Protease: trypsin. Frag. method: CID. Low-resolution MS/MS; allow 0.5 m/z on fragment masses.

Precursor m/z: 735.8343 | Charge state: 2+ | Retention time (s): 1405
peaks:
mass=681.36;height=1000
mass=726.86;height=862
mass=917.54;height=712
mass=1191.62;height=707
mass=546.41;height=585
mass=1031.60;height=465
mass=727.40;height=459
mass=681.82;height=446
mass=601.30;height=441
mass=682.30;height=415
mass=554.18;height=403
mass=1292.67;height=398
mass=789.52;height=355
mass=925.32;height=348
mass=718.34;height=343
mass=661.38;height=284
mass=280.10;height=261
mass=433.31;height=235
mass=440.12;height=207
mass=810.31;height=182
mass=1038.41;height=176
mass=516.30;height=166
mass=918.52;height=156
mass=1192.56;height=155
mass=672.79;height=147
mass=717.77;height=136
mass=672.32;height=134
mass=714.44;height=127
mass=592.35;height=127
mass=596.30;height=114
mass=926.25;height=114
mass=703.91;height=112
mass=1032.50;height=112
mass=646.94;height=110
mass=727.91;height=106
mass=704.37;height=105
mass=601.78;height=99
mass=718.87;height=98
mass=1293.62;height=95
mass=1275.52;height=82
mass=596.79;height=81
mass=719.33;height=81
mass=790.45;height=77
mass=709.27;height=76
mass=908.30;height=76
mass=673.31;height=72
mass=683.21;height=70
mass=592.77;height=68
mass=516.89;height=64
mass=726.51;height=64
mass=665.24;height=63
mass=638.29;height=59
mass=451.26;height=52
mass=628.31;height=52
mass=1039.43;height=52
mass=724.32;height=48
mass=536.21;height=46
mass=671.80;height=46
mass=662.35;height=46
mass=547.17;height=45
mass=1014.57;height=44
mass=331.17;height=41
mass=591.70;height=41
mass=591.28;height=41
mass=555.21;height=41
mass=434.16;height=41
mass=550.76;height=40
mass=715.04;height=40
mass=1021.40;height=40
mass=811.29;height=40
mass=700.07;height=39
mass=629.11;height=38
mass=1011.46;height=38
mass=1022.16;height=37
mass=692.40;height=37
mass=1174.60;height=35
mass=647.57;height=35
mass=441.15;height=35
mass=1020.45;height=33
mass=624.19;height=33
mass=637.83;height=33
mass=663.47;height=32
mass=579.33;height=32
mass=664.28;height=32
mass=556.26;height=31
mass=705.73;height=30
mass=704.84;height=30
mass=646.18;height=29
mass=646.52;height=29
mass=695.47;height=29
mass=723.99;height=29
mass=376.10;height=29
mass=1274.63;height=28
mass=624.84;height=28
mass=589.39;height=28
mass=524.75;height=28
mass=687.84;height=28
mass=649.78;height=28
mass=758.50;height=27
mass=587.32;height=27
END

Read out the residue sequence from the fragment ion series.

The precursor at m/z 735.8343 with charge 2+ has a neutral mass of 1469.654 Da.

y series, read from the C-terminus, starting from water plus a proton (19.018):
y2 280.10: +261.08 = possibly C(+57.02) + T, or F + N, or M(+15.99) + N
y3 440.12: +160.02 = C(+57.02)
y4 554.18: +114.06 = N
y5 682.30: +128.12 = Q
y6 810.31: +128.01 = Q
y7 925.32: +115.01 = D
y8 1038.41: +113.09 = L/I
Interval from the last y ion to the full peptide (MH+): 432.25 = Q with the terminal +304.21

Take a proton (1.007) as the start and read the b series from the N-terminus:
b1 433.31: +432.30 = Q with the terminal +304.21
b2 546.41: +113.10 = L/I
b3 661.38: +114.97 = D
b4 789.52: +128.14 = Q
b5 917.54: +128.02 = Q
b6 1031.60: +114.06 = N
b7 1191.62: +160.02 = C(+57.02)
b8 1292.67: +101.05 = T
From the last b ion to the whole peptide (MH+, less water): 159.98 = C(+57.02)

Matched to [TMTpro]-QIDQQNC[Carbamidomethyl]TC[Carbamidomethyl], 1469.656 Da calc. The steps do not tell L from I, so the letters chosen there are not shown by the ladders.

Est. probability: 0.99
Fragment annotation:
280.10 y2
433.31 b1
434.16 b1 iso1
440.12 y3
441.15 y3 iso1
536.21 y4-H2O
546.41 b2
554.18 y4
555.21 y4 iso1
661.38 b3
662.35 b3 iso1
665.24 y5-NH3
682.30 y5
683.21 y5 iso1
726.86 precursor-H2O^2+
789.52 b4
790.45 b4 iso1
810.31 y6
811.29 y6 iso1
908.30 y7-NH3
917.54 b5
918.52 b5 iso1
925.32 y7
926.25 y7 iso1
1014.57 b6-NH3
1020.45 y8-H2O
1021.40 y8-NH3
1031.60 b6
1032.50 b6 iso1
1038.41 y8
1039.43 y8 iso1
1174.60 b7-NH3
1191.62 b7
1192.56 b7 iso1
1274.63 b8-H2O
1292.67 b8
1293.62 b8 iso1